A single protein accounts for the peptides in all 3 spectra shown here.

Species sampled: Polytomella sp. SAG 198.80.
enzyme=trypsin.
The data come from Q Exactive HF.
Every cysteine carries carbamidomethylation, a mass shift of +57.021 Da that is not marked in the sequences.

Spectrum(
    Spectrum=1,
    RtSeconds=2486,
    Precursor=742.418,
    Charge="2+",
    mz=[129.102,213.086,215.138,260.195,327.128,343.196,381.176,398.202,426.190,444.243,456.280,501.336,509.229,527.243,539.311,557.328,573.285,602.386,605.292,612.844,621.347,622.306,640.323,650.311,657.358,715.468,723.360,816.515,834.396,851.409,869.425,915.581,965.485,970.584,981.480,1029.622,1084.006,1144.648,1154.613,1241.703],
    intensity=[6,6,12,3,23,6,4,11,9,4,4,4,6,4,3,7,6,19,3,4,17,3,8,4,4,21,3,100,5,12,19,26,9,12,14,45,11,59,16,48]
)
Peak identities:
- 260.195: y2
- 501.336: y4
- 602.386: y5
- 715.468: y6
- 816.515: y7
- 915.581: y8
- 1029.622: y9
- 1144.648: y10
- 1241.703: y11
- 129.102: y1-18
- 612.844: y11-17^2+
- 650.311: b6-18
- 965.485: b9-18
- 215.138: a2
- 213.086: PD internal
- 327.128: PDN internal
- 343.196: LTQ internal
- 444.243: TLTQ internal
- 456.280: LTQI internal
- 527.243: PDNVT internal
- 640.323: PDNVTL internal
Top hit: ELPDNVTLTQIIK
P(correct): 0.99

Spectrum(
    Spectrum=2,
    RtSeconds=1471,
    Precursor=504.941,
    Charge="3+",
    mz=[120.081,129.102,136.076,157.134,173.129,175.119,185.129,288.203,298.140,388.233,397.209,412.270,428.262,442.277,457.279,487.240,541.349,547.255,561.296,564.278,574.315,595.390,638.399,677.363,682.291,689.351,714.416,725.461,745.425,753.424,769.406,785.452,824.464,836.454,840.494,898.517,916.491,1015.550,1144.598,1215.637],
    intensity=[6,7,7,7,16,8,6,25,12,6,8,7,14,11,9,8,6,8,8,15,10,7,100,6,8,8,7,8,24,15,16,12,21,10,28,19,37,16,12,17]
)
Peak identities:
- 412.270: y3
- 769.406: y6
- 916.491: y7
- 1015.550: y8
- 1144.598: y9
- 1215.637: y10
- 129.102: y1-18
- 173.129: a2
- 298.140: PAE internal
- 397.209: PAEV internal
- 120.081: imm F
Top hit: SLPAEVFELDHKK
P(correct): 0.99
Probably co-isolated: ALADPLPGVR (2+), giving y1 175.119, b2 185.129, y4 428.262, y5 541.349, y6 638.399, y7 753.424, y8 824.464

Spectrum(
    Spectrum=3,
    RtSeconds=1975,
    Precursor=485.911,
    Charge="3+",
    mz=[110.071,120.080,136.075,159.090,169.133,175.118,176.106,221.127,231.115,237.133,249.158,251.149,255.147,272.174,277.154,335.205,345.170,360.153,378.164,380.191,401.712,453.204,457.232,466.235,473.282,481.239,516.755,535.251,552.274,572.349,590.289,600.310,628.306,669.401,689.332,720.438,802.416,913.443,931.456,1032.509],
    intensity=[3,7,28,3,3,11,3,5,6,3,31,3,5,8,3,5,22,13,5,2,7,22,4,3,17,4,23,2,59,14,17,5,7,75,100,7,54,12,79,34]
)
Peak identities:
- 175.118: y1
- 453.204: y3
- 552.274: y4
- 689.332: y5
- 345.170: y5^2+
- 802.416: y6
- 401.712: y6^2+
- 931.456: y7
- 466.235: y7^2+
- 1032.509: y8
- 516.755: y8^2+
- 590.289: y9^2+
- 277.154: b2
- 535.251: y4-17
- 913.443: y7-18
- 457.232: y7-18^2+
- 249.158: a2
- 237.133: HV internal
- 251.149: LH internal
- 360.153: FTE-18 internal
- 378.164: FTE internal
- 380.191: ELH internal
- 481.239: TELH internal
- 110.071: imm H
- 120.080: imm F
- 136.075: imm Y
Top hit: YIFTELHVYDR
P(correct): 0.99

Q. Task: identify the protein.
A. Fatty acid desaturase domain-containing protein (PPAR00522_LOCUS2161, A0A7S0YAH9, Polytomella parva).

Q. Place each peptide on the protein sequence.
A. ELPDNVTLTQIIK (77-89), SLPAEVFELDHKK (90-102), YIFTELHVYDR (383-393).

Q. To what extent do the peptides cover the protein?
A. 9%, that is 37 of 420 residues.